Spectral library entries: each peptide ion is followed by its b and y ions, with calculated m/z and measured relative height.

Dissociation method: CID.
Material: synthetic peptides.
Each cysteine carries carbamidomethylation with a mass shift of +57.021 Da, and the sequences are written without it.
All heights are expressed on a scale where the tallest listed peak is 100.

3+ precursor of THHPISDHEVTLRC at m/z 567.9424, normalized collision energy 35
[179.0485]=3 "y1"
[237.1164]=1 "b4^2"
[239.1139]=21 "b2"
[275.1443]=1 "y4^2"
[335.1496]=3 "y2"
[337.1745]=1 "b6^2"
[376.1728]=12 "b3"
[394.6879]=1 "b7^2"
[448.2337]=4 "y3"
[457.7293]=8 "y7^2"
[463.2174]=5 "b8^2"
[473.2256]=2 "b4"
[515.2427]=11 "y8^2"
[527.7387]=17 "b9^2"
[549.2814]=19 "y4"
[558.7587]=14 "y9^2"
[577.2729]=7 "b10^2"
[586.3096]=2 "b5"
[615.3008]=3 "y10^2"
[627.7968]=5 "b11^2"
[648.3497]=15 "y5"
[663.8271]=42 "y11^2"
[673.3416]=2 "b6"
[684.3387]=4 "b12^2"
[732.3566]=100 "y12^2"
[762.3893]=13 "b13^2"
[777.3923]=7 "y6"
[788.3686]=4 "b7"
[914.4512]=3 "y7"
[1116.5103]=2 "y9"
[1229.5942]=2 "y10"

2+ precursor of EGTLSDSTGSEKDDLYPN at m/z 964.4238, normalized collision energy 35
[393.1768]=12 "y3"
[603.2620]=2 "b6"
[764.3259]=2 "y14^2"
[768.3390]=2 "b15^2"
[791.3417]=1 "b8"
[849.8707]=17 "b16^2"
[864.4098]=6 "y7"
[898.3970]=6 "b17^2"
[899.9025]=2 "y17^2"
[993.4524]=2 "y8"
[1064.4379]=4 "b11"
[1080.4844]=2 "y9"
[1137.5059]=7 "y10"
[1192.5328]=1 "b12"
[1238.5536]=4 "y11"
[1307.5597]=2 "b13"
[1325.5856]=5 "y12"
[1422.5867]=4 "b14"
[1440.6125]=2 "y13"
[1527.6445]=4 "y14"
[1535.6708]=21 "b15"
[1698.7341]=100 "b16"

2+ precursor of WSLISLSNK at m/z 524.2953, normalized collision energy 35
[261.1557]=16 "y2"
[274.1186]=27 "b2"
[331.1976]=5 "y6^2"
[348.1878]=36 "y3"
[387.2027]=19 "b3"
[431.2556]=4 "y8^2"
[461.2718]=21 "y4"
[500.2867]=30 "b4"
[548.3038]=92 "y5"
[587.3188]=6 "b5"
[661.3879]=77 "y6"
[700.4028]=12 "b6"
[774.4720]=100 "y7"
[787.4349]=6 "b7"
[861.5040]=27 "y8"
[901.4778]=3 "b8"

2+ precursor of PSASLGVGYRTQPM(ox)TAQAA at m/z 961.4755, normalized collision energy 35
[343.1612]=1 "b4"
[456.2453]=3 "b5"
[461.2354]=3 "y5"
[513.2667]=3 "b6"
[545.2880]=10 "b11^2"
[612.3351]=7 "b7"
[655.8115]=1 "y12^2"
[705.3236]=49 "y7"
[731.3614]=6 "b14^2"
[781.8852]=12 "b15^2"
[790.3985]=4 "y15^2"
[817.4037]=19 "b16^2"
[832.4199]=4 "b9"
[833.3822]=4 "y8"
[833.9145]=1 "y16^2"
[869.4330]=1 "y17^2"
[881.4330]=67 "b17^2"
[912.9491]=31 "y18^2"
[916.9516]=75 "b18^2"
[934.4299]=7 "y9"
[988.5211]=13 "b10"
[1089.5687]=9 "b11"
[1090.5310]=12 "y10"
[1217.6273]=100 "b12"
[1253.5942]=7 "y11"
[1310.6157]=34 "y12"
[1314.6801]=3 "b13"
[1409.6842]=6 "y13"
[1461.7155]=7 "b14"
[1466.7057]=16 "y14"
[1562.7632]=4 "b15"
[1579.7897]=1 "y15"
[1633.8003]=12 "b16"
[1666.8218]=1 "y16"

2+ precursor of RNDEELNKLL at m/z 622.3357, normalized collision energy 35
[245.1860]=5 "y2"
[271.1513]=1 "b2"
[373.2809]=4 "y3"
[386.1783]=7 "b3"
[436.1989]=1 "b7^2"
[487.3239]=4 "y4"
[500.2463]=14 "b8^2"
[515.2208]=8 "b4"
[544.2852]=4 "y9^2"
[556.7884]=100 "b9^2"
[600.4079]=32 "y5"
[644.2634]=15 "b5"
[729.4505]=3 "y6"
[757.3475]=26 "b6"
[858.4931]=5 "y7"
[871.3904]=27 "b7"
[999.4854]=46 "b8"